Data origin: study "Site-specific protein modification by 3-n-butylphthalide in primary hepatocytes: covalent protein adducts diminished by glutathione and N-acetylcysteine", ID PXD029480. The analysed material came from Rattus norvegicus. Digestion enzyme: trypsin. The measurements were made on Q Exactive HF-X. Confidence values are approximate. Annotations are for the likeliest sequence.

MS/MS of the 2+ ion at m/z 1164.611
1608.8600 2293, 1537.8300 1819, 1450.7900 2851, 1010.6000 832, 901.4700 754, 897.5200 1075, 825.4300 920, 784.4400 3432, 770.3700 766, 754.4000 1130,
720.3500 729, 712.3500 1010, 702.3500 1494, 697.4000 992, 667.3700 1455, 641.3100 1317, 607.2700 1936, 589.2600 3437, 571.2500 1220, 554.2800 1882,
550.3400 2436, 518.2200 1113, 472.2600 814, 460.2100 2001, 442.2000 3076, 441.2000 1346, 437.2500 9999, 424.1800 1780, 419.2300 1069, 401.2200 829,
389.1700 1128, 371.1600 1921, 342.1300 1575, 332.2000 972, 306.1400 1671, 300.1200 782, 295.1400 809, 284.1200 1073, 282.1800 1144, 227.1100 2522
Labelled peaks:
  227.1100 y2 +AH
  437.2500 y4 +PL
  550.3400 y5 +L
  697.4000 y6 +F
  784.4400 y7 +S
  897.5200 y8 +I
  1010.6000 y9 +L
  1450.7900 y13
  1537.8300 y14 +S
  1608.8600 y15 +A
  389.1700 b4
  460.2100 b5 +A
  607.2700 b6 +F
  720.3500 b7 +I
  284.1200 b3-H2O
  371.1600 b4-H2O
  442.2000 b5-H2O
  589.2600 b6-H2O
  702.3500 b7-H2O
  282.1800 internal-PLA
  342.1300 internal-PED
  419.2300 internal-SAFI
  441.2000 internal-PEDV
  554.2800 internal-PEDVL
Possible sequences:
* ATESAFIASPEDVLISFLPLAH (almost certain)
PTMs: none | Theoretical neutral mass: 2327.2049 Da | Matched intensity: 75% | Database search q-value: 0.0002 | Protein match: Long-chain-fatty-acid--CoA ligase 1 (Acsl1, P18163) | Precursor neutral mass: 2327.207 Da | Termini: one end was not made by the enzyme | Residues whose order the peaks leave open: A1-S4, P10-V13, P19-L20, A21-H22